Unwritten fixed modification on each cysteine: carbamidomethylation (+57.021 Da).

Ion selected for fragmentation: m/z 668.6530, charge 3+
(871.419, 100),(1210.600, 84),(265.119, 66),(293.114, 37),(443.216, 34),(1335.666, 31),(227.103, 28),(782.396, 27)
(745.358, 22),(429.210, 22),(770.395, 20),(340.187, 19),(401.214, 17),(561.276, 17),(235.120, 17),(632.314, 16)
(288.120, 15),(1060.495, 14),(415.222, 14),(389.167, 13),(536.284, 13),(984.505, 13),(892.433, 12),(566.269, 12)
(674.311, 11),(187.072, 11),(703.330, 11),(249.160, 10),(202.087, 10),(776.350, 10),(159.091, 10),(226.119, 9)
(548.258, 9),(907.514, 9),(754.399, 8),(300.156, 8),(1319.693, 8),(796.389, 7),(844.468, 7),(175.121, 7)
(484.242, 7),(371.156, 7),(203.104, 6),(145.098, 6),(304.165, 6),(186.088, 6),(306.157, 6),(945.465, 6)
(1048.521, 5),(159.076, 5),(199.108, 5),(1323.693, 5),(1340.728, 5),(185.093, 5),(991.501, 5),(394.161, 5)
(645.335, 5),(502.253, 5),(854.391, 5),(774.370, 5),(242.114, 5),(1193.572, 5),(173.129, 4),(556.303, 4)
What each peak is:
m/z 159.076: TG internal
m/z 185.093: TT-H2O internal
m/z 186.088: y2-H2O
m/z 187.072: y2-NH3
m/z 199.108: PE-CO internal
m/z 203.104: TT internal
m/z 226.119: PQ internal
m/z 227.103: PE internal
m/z 235.120: HP internal
m/z 265.119: a2
m/z 288.120: TGE internal
m/z 293.114: b2
m/z 300.156: GEL internal
m/z 306.157: PAH internal
m/z 340.187: ELP internal
m/z 389.167: ETTG internal
m/z 394.161: b3
m/z 429.210: y4
m/z 443.216: PAHH internal
m/z 484.242: y9-NH3++
m/z 566.269: y5
m/z 645.335: PEIPAH internal
m/z 703.330: y6
m/z 774.370: y7
m/z 776.350: b7-H2O
m/z 854.391: y8-NH3
m/z 871.419: y8
m/z 984.505: y9
m/z 1193.572: y11-NH3
m/z 1210.600: y11
m/z 1323.693: y12
Interpretation: YETTGELPEIPAHHPQQG (0.99)
Molecular formula: C88H130N24O30
Share of listed intensity explained: 62%
Bond coverage: 10 of 17
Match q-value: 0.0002
Organism: Streptomyces rimosus
Neutral mass: 2002.937 Da

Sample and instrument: Taxonomy: Streptomyces rimosus subsp. rimosus. Digestion was done with trypsin. MS used: Q Exactive HF. Note that fragments of known charge are reported as if singly charged.